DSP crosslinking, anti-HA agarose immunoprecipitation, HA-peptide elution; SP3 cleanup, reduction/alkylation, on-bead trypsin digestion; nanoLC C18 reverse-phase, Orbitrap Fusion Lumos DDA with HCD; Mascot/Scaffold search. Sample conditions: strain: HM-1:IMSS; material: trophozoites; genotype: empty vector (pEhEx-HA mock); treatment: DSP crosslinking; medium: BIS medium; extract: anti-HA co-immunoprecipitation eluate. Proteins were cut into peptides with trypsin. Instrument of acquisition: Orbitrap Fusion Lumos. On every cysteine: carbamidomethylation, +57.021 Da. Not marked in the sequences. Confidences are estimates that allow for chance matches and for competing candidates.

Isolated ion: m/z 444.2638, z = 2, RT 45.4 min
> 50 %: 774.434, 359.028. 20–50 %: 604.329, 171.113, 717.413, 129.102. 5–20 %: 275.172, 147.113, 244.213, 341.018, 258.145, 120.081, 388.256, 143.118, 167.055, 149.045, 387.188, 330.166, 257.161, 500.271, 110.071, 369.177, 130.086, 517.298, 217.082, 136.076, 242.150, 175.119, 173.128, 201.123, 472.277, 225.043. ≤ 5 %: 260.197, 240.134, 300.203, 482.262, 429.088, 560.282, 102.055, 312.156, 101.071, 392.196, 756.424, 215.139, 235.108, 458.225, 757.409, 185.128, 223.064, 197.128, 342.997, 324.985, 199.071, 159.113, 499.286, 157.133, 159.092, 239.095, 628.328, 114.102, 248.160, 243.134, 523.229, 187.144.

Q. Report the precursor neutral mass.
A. With 1.00728 as the proton mass, (m/z − 1.00728) × 2 = 886.513 Da.

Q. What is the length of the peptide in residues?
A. 8 residues long.

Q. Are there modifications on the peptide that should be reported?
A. No modifications to list.

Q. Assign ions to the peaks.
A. y1 +K = 147.113, y2 +Q = 275.172, y3 +I = 388.256, y4 +E = 517.298, y5 +S = 604.329, y6 +L = 717.413, y7 +G = 774.434, b2 +IG = 171.113, b5 +LSE = 500.271, y1-H2O = 129.102, y1-NH3 = 130.086, y2-H2O = 257.161, y2-NH3 = 258.145, y4-H2O = 499.286, y7-H2O = 756.424, y7-NH3 = 757.409, b5-H2O = 482.262, a2 = 143.118, a5 = 472.277, int(LS-CO) = 173.128, int(SE-H2O) = 199.071, int(LS) = 201.123, int(EI-CO) = 215.139, int(SE) = 217.082, int(IQ) = 242.150, int(EI) = 243.134, int(LSE-H2O) = 312.156, int(LSE) = 330.166, int(GLSE) = 387.188, int(SEIQ) = 458.225, immonium Q = 101.071, immonium E = 102.055

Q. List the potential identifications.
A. IGLSEIQK
Confidence: 0.99

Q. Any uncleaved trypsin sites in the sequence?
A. No missed sites.

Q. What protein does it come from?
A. Proteasome regulatory subunit, putative (EHI_179970, C4M648), residues 366 to 373.